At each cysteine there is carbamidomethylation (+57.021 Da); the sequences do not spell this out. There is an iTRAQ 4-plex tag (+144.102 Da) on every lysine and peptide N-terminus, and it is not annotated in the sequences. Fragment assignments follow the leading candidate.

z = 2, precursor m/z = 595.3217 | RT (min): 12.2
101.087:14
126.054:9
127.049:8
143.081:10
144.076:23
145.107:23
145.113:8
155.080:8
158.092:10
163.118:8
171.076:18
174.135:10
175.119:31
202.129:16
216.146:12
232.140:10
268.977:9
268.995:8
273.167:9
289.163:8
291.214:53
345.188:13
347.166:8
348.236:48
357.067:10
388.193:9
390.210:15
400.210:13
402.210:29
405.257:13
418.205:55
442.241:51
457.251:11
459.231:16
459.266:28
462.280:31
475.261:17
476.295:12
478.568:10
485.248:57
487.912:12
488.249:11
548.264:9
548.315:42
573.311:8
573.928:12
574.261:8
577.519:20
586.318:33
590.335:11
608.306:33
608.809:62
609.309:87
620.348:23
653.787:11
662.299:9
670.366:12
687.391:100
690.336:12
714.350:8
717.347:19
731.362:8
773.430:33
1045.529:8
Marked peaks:
- 145.107: intact tag
- 216.146: b(1)
- 291.214: y(1)
- 345.188: b(2)
- 348.236: y(2)
- 402.210: b(3)
- 459.266: y(3)-17
- 476.295: y(3)
- 485.248: b(4)-18
- 573.311: y(4)-17
- 586.318: precursor-18^2
- 590.335: y(4)
- 670.366: y(5)-17
- 687.391: y(5)
- 714.350: b(6)
Interpretation: AEGTPNQGK, probability 99%
Modifications: only the fixed ones
Share of listed intensity explained: 33%
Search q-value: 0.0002
Protein: Ribosome-binding protein 1 (RRBP1, Q9P2E9)
Stretches of unproven order: none

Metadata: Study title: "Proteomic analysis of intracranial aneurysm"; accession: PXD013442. The sample was obtained from Homo sapiens. Experimental condition: material: brain vessel tissue; groups in itraq mix: control and three intracranial aneurysm subgroups (pooled). For digestion, trypsin was used. Instrument used: LTQ Orbitrap. Fragmentation used: HCD.